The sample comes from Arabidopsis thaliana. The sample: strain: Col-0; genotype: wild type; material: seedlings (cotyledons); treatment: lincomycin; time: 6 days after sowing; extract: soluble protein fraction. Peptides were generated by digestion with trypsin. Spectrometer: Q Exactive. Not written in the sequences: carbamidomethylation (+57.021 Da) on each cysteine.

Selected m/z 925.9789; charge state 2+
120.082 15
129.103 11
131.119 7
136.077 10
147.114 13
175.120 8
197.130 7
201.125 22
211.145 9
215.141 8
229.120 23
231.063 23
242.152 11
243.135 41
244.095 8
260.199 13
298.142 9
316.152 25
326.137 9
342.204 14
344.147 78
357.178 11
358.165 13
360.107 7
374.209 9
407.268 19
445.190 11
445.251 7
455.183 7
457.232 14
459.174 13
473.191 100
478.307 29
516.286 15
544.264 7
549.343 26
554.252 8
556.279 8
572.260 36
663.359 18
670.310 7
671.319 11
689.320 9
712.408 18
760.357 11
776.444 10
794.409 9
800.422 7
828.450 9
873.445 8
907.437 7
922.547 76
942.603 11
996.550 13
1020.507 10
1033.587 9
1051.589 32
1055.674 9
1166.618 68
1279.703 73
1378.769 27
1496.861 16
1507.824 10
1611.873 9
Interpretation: DDIEVLDEPLYAAFLK
Est. probability: 99%
Also possible: none close
Formula: C86H131N17O28 | Error: +4.5 ppm | Explained intensity: 78% | Bonds covered: 13 of 15 | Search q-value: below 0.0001 | Neutral mass: 1849.943 Da | Order not fixed by the main ion series: P9-L10
Identified fragments:
473.191: b4
344.147: b3
922.547: y8
1279.703: y11
1166.618: y10
243.135: internal IE
572.260: b5
1051.589: y9
478.307: y4
1378.769: y12
549.343: y5
316.152: a3
231.063: b2
229.120: internal DI
201.125: internal DI-CO
407.268: y3
712.408: y6
663.359: internal PLYAAF
120.082: immonium F
516.286: internal PLYAA
457.232: internal DIEV
342.204: internal IEV
260.199: y2
147.114: y1
358.165: internal DIE
129.103: y1-H2O
1507.824: y13
136.077: immonium Y
1033.587: y9-H2O
211.145: internal PL
326.137: b3-H2O
374.209: internal PLY
215.141: internal IE-CO
554.252: b5-H2O
445.251: internal PLYA
455.183: b4-H2O
544.264: a5